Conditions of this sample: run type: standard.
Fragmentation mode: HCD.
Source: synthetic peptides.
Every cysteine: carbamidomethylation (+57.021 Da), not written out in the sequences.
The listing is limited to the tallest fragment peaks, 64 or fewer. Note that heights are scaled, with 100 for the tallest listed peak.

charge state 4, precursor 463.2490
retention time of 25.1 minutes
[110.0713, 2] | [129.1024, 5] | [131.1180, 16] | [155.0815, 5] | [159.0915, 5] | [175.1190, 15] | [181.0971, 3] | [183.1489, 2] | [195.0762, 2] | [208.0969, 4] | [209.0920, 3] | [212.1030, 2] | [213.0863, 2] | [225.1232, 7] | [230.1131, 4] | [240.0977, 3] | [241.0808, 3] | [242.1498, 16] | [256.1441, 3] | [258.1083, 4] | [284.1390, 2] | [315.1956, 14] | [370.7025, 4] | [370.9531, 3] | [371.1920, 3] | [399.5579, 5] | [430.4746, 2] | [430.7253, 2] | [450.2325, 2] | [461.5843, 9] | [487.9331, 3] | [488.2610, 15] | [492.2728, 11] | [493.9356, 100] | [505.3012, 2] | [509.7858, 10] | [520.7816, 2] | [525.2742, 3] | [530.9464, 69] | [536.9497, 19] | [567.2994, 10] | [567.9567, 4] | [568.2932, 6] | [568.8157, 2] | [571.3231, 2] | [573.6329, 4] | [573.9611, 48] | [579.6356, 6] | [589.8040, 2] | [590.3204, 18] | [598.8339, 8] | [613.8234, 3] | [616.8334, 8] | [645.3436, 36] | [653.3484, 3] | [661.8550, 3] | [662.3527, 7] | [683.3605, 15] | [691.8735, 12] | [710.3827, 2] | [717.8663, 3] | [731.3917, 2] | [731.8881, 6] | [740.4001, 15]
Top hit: LQEPWGRPQEGQLRR (secure, 99%)
Formula: C80H128N28O23
Calculated monoisotopic mass: 1848.9707 Da
Share of listed intensity explained: 51%
Backbone bonds with an ion: 8 of 14
Neutral mass: 1848.967 Da
Annotation:
159.0915	W immonium
175.1190	y1
225.1232	b2-NH3
230.1131	internal QE-CO
240.0977	internal QE-H2O
242.1498	b2
256.1441	internal PW-CO
258.1083	internal QE
284.1390	internal PW
315.1956	y5++
370.7025	y12++++
370.9531	y12++++ isotope
371.1920	b3
399.5579	y10+++
450.2325	b4-H2O
461.5843	y11+++
492.2728	y8++
493.9356	y12+++
536.9497	y13+++
579.6356	y14+++
590.3204	y10-NH3++
598.8339	y10++
683.3605	y11-NH3++
691.8735	y11++
731.3917	y12-H2O++
731.8881	y12-NH3++
740.4001	y12++